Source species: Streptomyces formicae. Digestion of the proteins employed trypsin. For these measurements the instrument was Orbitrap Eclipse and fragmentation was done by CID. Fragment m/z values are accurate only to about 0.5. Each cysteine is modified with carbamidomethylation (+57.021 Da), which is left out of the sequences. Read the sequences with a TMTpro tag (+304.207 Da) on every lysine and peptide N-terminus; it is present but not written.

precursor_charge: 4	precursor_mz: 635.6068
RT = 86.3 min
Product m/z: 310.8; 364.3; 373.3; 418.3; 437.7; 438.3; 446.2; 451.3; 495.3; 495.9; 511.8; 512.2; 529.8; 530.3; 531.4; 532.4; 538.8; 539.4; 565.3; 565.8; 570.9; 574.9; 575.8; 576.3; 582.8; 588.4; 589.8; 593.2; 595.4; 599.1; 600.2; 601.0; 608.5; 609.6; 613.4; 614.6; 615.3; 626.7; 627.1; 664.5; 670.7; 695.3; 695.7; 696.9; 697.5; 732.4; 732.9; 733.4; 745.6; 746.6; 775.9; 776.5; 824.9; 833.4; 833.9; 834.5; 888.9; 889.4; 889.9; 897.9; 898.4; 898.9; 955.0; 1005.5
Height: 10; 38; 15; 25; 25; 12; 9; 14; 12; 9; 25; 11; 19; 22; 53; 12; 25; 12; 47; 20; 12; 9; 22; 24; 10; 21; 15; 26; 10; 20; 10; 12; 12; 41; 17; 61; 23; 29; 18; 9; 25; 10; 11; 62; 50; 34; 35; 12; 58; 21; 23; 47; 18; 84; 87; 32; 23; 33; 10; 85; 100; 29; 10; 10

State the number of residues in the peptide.
The peptide has 19 residues.

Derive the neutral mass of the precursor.
Evaluating 4 × (m/z − 1.00728) gives 2538.398 Da.

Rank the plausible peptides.
IITIEDSAELQLQQEHVIR
Estimated probability: 99%

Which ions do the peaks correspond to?
- b1+, 418.3
- b2+, 531.4
- b2+ isotope, 532.4
- y9++, 575.8
- b10++, 695.7
- y11++, 696.9
- y12++, 732.4
- b4+, 745.6
- b4+ isotope, 746.6
- y13++, 775.9
- y14++, 833.9
- y15++, 898.4
- y17++ or y8-NH3+, 1005.5

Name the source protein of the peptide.
Type II/IV secretion system ATP hydrolase TadA/VirB11/CpaF, TadA subfamily (KY5_5140, A0A291QF25), residues 239 to 257.

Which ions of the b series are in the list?
b1, b2, b4 and b10.

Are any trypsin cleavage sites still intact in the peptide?
No site was missed.

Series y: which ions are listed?
y9, y11, y12, y13, y14 and y15.